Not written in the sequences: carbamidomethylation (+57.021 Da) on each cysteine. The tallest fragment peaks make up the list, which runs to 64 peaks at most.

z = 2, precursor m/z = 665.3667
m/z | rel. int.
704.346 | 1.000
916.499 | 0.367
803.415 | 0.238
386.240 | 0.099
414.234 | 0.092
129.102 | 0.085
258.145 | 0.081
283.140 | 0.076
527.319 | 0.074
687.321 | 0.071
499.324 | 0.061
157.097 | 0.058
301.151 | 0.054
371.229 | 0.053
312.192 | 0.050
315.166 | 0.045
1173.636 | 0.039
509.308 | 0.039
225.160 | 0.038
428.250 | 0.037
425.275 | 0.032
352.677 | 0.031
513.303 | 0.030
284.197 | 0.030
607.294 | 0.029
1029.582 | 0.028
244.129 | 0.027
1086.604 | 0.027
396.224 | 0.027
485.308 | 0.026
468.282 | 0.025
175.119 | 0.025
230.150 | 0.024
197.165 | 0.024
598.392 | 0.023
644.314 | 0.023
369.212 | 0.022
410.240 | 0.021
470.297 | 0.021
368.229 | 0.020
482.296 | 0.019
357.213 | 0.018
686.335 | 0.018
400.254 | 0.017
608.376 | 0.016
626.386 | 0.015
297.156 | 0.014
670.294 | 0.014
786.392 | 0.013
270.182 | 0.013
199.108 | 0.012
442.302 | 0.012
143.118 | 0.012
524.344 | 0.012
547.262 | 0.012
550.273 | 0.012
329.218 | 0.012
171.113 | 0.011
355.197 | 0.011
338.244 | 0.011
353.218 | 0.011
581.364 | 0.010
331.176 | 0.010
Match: GVSGILVPGGFGNR
Estimated probability: 99%
Other candidates: none close
Elemental formula: C59H96N18O17
Matched intensity: 81%
Cleavages seen: 9 of 13
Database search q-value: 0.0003
Observed mass: 1328.719 Da
Order not shown by the fragments: G1-V2, G10-N13
Peak assignments:
m/z 175.119: y1+
m/z 550.273: y5+
m/z 607.294: y6+
m/z 704.346: y7+
m/z 352.677: y7++
m/z 803.415: y8+
m/z 916.499: y9+
m/z 1029.582: y10+
m/z 1086.604: y11+
m/z 1173.636: y12+
m/z 157.097: b2+
m/z 244.129: b3+
m/z 301.151: b4+
m/z 414.234: b5+
m/z 527.319: b6+
m/z 626.386: b7+
m/z 687.321: y7-NH3+
m/z 786.392: y8-NH3+
m/z 283.140: b4-H2O+
m/z 396.224: b5-H2O+
m/z 509.308: b6-H2O+
m/z 608.376: b7-H2O+
m/z 129.102: a2+
m/z 386.240: a5+
m/z 499.324: a6+
m/z 598.392: a7+
m/z 143.118: int(GI-CO)
m/z 171.113: int(GI)
m/z 258.145: int(SGI)
m/z 284.197: int(GIL)
m/z 357.213: int(VSGI)
m/z 371.229: int(SGIL)

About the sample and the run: The proteins underwent trypsin digestion. Setup: Orbitrap Exploris 480, HCD.